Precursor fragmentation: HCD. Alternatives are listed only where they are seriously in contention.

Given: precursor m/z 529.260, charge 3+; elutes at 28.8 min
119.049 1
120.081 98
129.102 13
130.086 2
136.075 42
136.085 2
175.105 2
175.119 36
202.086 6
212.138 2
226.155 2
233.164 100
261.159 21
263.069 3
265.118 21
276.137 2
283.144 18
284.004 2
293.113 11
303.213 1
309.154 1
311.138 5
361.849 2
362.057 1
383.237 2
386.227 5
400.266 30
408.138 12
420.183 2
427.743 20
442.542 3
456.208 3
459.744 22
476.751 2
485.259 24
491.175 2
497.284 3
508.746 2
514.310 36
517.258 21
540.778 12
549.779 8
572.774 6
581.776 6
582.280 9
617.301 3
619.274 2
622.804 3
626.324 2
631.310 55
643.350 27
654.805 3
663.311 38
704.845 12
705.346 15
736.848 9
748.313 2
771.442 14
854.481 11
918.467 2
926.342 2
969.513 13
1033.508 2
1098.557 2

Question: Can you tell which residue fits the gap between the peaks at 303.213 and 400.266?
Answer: They sit 97.053 apart, and that matches proline (P) (residue mass 97.053).

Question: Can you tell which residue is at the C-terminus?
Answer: Arginine, i.e. R.

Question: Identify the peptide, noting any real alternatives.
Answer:
1) LFYEDM[Oxidation]KENPKR (very high)

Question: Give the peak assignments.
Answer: 175.119 = y1, 303.213 = y2, 400.266 = y3, 514.310 = y4, 643.350 = y5, 771.442 = y6, 386.227 = y6(2+), 459.744 = y7(2+), 1033.508 = y8, 517.258 = y8(2+), 581.776 = y9(2+), 663.311 = y10(2+), 442.542 = y10(3+), 736.848 = y11(2+), 261.159 = b2, 383.237 = y3-17, 497.284 = y4-17, 626.324 = y5-17, 854.481 = y7-64, 427.743 = y7-64(2+), 969.513 = y8-64, 485.259 = y8-64(2+), 508.746 = y8-17(2+), 1098.557 = y9-64, 549.779 = y9-64(2+), 572.774 = y9-18(2+), 631.310 = y10-64(2+), 704.845 = y11-64(2+), 233.164 = a2, 226.155 = int(PK), 263.069 = int(DM[Oxidation]), 265.118 = int(YE-28), 276.137 = int(M[Oxidation]K), 283.144 = int(FY-28), 293.113 = int(YE), 311.138 = int(FY), 408.138 = int(YED), 120.081 = Imm-F, 136.075 = Imm-Y, 705.346 = y11-64(2+) M+1